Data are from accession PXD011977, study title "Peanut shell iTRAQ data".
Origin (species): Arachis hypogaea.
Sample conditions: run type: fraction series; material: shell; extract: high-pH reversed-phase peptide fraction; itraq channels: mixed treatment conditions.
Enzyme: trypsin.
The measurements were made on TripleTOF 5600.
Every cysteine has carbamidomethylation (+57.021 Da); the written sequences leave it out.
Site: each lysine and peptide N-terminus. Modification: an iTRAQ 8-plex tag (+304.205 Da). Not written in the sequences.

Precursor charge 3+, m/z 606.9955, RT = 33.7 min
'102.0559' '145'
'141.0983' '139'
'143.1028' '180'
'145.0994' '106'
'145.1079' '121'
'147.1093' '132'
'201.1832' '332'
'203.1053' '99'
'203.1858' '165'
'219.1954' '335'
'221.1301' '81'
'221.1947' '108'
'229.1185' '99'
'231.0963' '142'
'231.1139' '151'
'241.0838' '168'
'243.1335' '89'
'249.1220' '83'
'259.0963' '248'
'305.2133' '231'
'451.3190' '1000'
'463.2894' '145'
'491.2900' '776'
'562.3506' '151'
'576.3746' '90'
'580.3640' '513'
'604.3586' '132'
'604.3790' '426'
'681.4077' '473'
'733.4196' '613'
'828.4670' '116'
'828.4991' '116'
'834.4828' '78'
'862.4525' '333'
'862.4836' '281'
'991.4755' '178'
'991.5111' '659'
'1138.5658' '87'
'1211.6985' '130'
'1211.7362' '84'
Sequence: WLEEEFTEK (confidence 0.99)
Mods: only the fixed ones
Molecular formula: C70[13C]14H127N17[15N]2O25
Calculated mass: 1817.9661 Da
Share of listed intensity explained: 66%
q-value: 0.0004
Observed mass: 1817.965 Da
Order not shown by the fragments: none
Peak assignments: {"451.3190": "y(1)", "580.3640": "y(2)", "681.4077": "y(3)", "828.4670": "y(4)", "491.2900": "b(1)", "604.3790": "b(2)", "733.4196": "b(3)", "862.4525": "b(4)", "991.5111": "b(5)", "1138.5658": "b(6)", "562.3506": "y(2)-H2O", "463.2894": "a(1)", "576.3746": "a(2)", "221.1301": "int. FT-CO", "231.0963": "int. TE", "231.1139": "int. FT-H2O", "243.1335": "int. LE", "249.1220": "int. FT", "102.0559": "imm. E", "305.2133": "whole tag"}